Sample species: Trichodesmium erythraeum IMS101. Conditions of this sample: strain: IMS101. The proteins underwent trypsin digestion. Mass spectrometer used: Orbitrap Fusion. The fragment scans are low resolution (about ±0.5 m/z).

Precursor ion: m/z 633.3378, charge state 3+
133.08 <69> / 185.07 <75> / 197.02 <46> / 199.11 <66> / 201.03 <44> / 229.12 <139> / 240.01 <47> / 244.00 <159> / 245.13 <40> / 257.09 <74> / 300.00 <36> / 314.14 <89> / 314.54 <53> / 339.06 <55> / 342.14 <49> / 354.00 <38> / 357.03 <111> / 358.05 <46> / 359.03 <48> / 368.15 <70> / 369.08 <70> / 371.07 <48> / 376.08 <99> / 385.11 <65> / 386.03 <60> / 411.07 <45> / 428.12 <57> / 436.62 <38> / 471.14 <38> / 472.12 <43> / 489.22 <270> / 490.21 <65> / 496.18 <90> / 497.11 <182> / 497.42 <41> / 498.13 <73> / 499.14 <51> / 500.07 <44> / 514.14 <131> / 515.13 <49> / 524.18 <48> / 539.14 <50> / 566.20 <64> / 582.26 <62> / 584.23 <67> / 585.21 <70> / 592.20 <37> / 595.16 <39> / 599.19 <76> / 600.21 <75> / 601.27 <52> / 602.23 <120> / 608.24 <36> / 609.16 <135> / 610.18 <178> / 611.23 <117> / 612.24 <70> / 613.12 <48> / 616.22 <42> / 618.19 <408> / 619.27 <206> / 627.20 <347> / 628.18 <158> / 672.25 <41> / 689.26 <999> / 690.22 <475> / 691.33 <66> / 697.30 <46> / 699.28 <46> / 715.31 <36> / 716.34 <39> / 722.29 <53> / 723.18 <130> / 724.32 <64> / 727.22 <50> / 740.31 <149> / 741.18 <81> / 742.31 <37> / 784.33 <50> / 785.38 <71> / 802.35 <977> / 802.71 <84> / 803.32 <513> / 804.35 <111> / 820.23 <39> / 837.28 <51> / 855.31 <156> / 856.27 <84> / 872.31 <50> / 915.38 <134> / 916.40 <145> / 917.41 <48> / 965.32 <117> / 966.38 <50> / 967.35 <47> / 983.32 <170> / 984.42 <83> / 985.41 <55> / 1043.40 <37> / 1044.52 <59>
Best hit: QGAQEILDQILAEINRS, 99%
Modifications: none; Theoretical neutral mass: 1896.9905 Da; From protein: Porphobilinogen deaminase (hemC, Q10VY0); Residues: 304-320; Residues the ladder does not order: Q1-A3, N15-S17
Assigned peaks: 229.12 [a3] | 240.01 [b3-17] | 244.00 [y2-18] | 257.09 [b3] | 314.14 [b6^2+] | 359.03 [y3-17] | 376.08 [y3] | 385.11 [b4] | 471.14 [y4-18] | 472.12 [y4-17] | 489.22 [y4] | 490.21 [y4 M+1] | 496.18 [b5-18] | 497.11 [b5-17] | 514.14 [b5] | 515.13 [b5 M+1] | 609.16 [b6-18] | 610.18 [b6-17] | 618.19 [y5] | 619.27 [y5 M+1] | 627.20 [b6] | 628.18 [b6 M+1] | 672.25 [y6-17] | 689.26 [y6] | 690.22 [y6 M+1] | 722.29 [b7-18] | 723.18 [b7-17] | 724.32 [b7-17 M+1] | 740.31 [b7] | 741.18 [b7 M+1] | 784.33 [y7-18] | 802.35 [y7] | 855.31 [b8] | 856.27 [b8 M+1] | 915.38 [y8] | 965.32 [b9-18] | 983.32 [b9] | 984.42 [b9 M+1] | 1043.40 [y9]